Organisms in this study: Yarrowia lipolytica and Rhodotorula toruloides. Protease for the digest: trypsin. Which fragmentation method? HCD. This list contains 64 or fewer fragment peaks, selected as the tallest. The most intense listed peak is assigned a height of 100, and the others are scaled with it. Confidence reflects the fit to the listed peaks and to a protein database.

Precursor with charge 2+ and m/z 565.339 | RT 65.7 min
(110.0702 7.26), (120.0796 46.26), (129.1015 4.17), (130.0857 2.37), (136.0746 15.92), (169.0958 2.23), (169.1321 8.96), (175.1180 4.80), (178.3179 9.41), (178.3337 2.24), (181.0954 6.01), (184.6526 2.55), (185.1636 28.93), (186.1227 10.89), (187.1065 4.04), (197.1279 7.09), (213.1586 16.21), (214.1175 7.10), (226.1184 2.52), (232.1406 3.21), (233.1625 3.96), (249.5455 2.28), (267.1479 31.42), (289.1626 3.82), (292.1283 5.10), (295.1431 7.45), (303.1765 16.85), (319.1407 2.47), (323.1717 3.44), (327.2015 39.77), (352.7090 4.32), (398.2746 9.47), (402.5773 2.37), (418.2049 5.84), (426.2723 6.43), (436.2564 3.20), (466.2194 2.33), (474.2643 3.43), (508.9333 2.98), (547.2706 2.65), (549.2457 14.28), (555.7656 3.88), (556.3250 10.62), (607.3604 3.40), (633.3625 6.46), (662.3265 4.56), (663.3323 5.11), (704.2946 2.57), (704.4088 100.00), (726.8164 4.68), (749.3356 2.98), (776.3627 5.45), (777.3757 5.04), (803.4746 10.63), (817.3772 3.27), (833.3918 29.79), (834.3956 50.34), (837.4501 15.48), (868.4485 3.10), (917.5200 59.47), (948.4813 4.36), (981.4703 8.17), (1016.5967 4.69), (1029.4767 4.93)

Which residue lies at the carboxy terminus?
The residue is arginine (R).

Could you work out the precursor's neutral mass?
Computed: 1128.663 Da. Method: (m/z − 1.00728) × 2.

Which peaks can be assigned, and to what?
ion	m/z
y1	175.1180
y5	607.3604
y6	704.4088
y6²⁺	352.7090
y7	803.4746
y8	917.5200
y9	1016.5967
b2	213.1586
b3	327.2015
b4	426.2723
a2	185.1636
a4	398.2746
p-H2O²⁺	556.3250
int VP-CO	169.1321
int VN-CO	186.1227
int VP	197.1279
int VN	214.1175
F immonium	120.0796

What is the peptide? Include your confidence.
IVNVPSFVVR
Assignment confidence: 99%
Next best: -

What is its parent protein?
40S ribosomal protein s9 (Rt10032_c15g5568, A0A511KMH1, Rhodotorula toruloides), residues 141 to 150; number of other genes with the same peptide: 2.